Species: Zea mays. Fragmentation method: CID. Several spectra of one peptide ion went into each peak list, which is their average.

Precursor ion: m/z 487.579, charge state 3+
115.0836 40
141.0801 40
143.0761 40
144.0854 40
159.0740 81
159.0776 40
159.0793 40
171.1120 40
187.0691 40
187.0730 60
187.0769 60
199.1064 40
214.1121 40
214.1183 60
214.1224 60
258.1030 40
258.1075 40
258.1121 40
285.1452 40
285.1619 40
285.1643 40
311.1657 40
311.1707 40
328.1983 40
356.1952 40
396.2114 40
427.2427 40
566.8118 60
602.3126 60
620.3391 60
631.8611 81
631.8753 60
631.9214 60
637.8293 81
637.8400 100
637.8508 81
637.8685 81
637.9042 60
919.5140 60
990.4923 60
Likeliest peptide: GEAAAAAAEVEDTKK - fairly confident, 90%
Calculated mass: 1459.7155 Da; Matched intensity: 25%; Backbone bonds with an ion: 5 of 14; Order not shown by the fragments: G1-E2, A7-V10, E11-K15
Labelled peaks: y13++ at 637.83, b2 at 187.07, int. AAA at 214.12, y11++ at 566.81, y12++ at 602.31, y5 at 620.34, y9 at 990.49, a2 at 159.08, b3 at 258.11